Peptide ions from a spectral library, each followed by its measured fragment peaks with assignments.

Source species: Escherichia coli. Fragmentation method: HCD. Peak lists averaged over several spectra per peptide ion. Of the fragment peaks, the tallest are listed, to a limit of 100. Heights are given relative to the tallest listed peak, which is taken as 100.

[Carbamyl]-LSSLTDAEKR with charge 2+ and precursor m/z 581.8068
84.046	7	imm. E-H2O
84.082	11	imm. K-NH3
86.098	100	imm. L/I
86.104	5	?
101.072	6	?
102.056	6	imm. E
110.072	9	?
112.088	3	imm. R-NH3
115.087	4	?
120.082	18	?
129.067	6	?
129.103	99	a1
130.087	5	?
136.077	13	?
141.103	3	?
143.119	9	?
147.077	3	internal-SS-CO
147.114	8	?
155.118	4	?
157.098	61	b1
169.098	6	?
171.114	4	?
173.130	16	internal-SL-CO
175.073	3	internal-SS
175.120	37	y1
183.114	6	internal-SL-H2O
185.165	18	?
187.146	5	internal-LT-CO
193.099	3	?
197.129	3	internal-LT-H2O
198.089	7	?
198.123	2	?
199.181	2	?
201.125	19	internal-SL
204.136	3	?
215.141	6	internal-LT
226.120	20	b2-H2O
228.136	3	?
242.151	4	?
244.130	14	b2
244.166	3	?
252.136	5	?
256.131	6	?
270.146	15	internal-SSL-H2O
285.157	5	?
288.157	3	internal-SSL
295.142	24	?
303.216	28	y2
313.152	38	b3-H2O
331.164	8	b3
360.189	6	y6++
416.732	8	y7++
426.237	8	b4-H2O
432.258	5	y3
451.241	8	y8-H2O++
460.247	10	y8++
503.296	31	y4
503.764	13	y9++
504.293	4	y4 isotope
560.308	8	?
573.299	3	p-NH3++
618.323	35	y5
702.345	3	y6-NH3
719.371	94	y6
832.458	31	y7
853.468	3	?
919.491	34	y8
988.506	5	b9
1006.523	50	y9
ID confidence: very high

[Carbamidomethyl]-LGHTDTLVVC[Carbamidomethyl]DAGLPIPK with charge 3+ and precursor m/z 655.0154
136.077	26	?
141.103	8	?
143.119	13	a1
147.114	10	y1
157.062	10	?
158.093	10	?
159.093	7	?
167.094	7	?
169.099	8	?
169.135	8	?
173.130	21	?
175.120	36	?
183.151	13	?
186.126	6	?
197.130	7	?
199.145	5	internal-VV
200.140	11	a2
201.124	6	?
207.114	10	?
212.105	5	?
213.152	27	?
214.084	6	?
226.157	14	y2-H2O
228.136	6	b2
231.150	6	?
235.111	6	?
242.188	7	?
244.094	5	internal-DAG
244.168	100	y2
251.152	10	?
253.095	7	?
260.110	7	internal-VC[Carbamidomethyl]
268.168	8	internal-GLP
274.189	11	?
276.067	19	internal-C[Carbamidomethyl]D
288.138	7	?
297.159	20	?
298.121	6	?
301.131	5	?
304.164	10	?
316.132	10	?
339.208	6	internal-AGLP
343.211	21	?
347.104	7	internal-C[Carbamidomethyl]DA
365.198	11	b3
366.181	7	?
375.136	10	internal-VC[Carbamidomethyl]D
385.215	6	?
404.130	6	internal-C[Carbamidomethyl]DAG
415.197	7	?
432.223	28	?
432.269	10	?
454.240	6	?
454.309	29	y4
458.243	5	?
466.243	7	b4
474.271	14	?
517.211	7	?
545.311	33	?
573.265	11	?
581.274	13	b5
589.278	7	?
614.322	5	?
615.308	5	?
624.412	20	y6
626.385	7	?
632.341	64	?
659.387	6	?
664.310	30	b6-H2O
682.321	25	b6
686.351	5	?
695.451	18	y7
701.396	15	?
727.348	6	?
730.434	8	?
754.448	12	?
761.398	6	?
767.406	7	a7
773.374	5	?
777.391	35	b7-H2O
779.414	38	?
780.406	15	?
795.406	49	b7
810.478	26	y8
814.484	12	?
853.520	16	?
866.481	8	a8
876.456	6	b8-H2O
887.437	11	?
894.476	48	b8
942.545	12	?
970.511	22	y9
993.537	12	b9
996.471	8	?
1013.582	6	?
1069.571	10	y10
1094.468	6	?
1110.634	16	?
1111.604	5	?
1267.179	8	?
ID confidence: high
Next best: LGH[Carbamidomethyl]TDTLVVC[Carbamidomethyl]DAGLPIPK, very low

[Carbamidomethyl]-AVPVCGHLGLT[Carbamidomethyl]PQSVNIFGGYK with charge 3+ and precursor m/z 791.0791
169.099	3	?
169.134	5	internal-VP-CO
173.093	2	?
175.120	2	?
187.073	1	?
193.098	1	?
197.130	4	internal-VP
198.125	1	internal-PQ-CO
200.141	100	a2
200.158	1	?
201.088	4	?
201.125	1	?
204.136	2	?
212.908	3	?
212.934	3	?
214.120	6	internal-VN
226.121	7	internal-PQ
229.141	1	?
251.152	2	internal-HL
258.110	1	?
262.120	1	internal-FGG
272.126	3	?
291.168	2	?
295.144	1	internal-PQS-H2O
300.158	1	?
308.172	1	internal-GHL
310.178	3	y2
313.152	2	internal-PQS
315.168	1	internal-QSV
316.116	1	?
327.129	1	?
343.164	2	?
355.122	4	?
357.162	3	internal-PVCG
361.178	2	b7++
367.200	3	y3
378.201	3	?
397.190	1	?
414.185	2	?
424.223	12	y4
440.213	2	?
468.197	2	?
478.277	1	?
491.287	2	?
509.234	1	?
523.247	7	?
526.268	1	internal-PQSVN
551.244	14	?
553.306	1	?
561.318	2	?
571.293	15	y5
605.327	1	y11++
622.311	1	?
636.333	6	?
638.312	4	?
639.349	2	internal-PQSVNI
664.330	14	?
677.353	5	?
684.380	2	y6
693.359	2	a7
721.351	9	b7
739.353	3	?
798.423	11	y7
806.434	3	a8
824.419	7	?
834.437	10	b8
891.460	2	b9
897.483	3	y8
907.487	2	?
917.474	9	?
935.486	14	?
939.482	1	?
955.509	2	?
974.498	1	?
975.001	2	?
984.522	10	y9
1052.533	2	?
1053.554	1	?
1063.541	1	y20-H2O++
1072.555	6	y20++
1095.551	1	y10-NH3
1110.570	1	?
1112.582	2	y10
1160.605	2	?
1167.548	4	?
1191.595	2	?
1192.630	2	?
1209.635	21	y11
1238.614	5	?
1239.595	3	?
1247.614	1	?
1310.679	5	?
1312.679	2	?
1423.721	1	?
1424.745	1	?
1460.747	1	?
1480.802	10	y13
1593.865	4	?
ID confidence: very high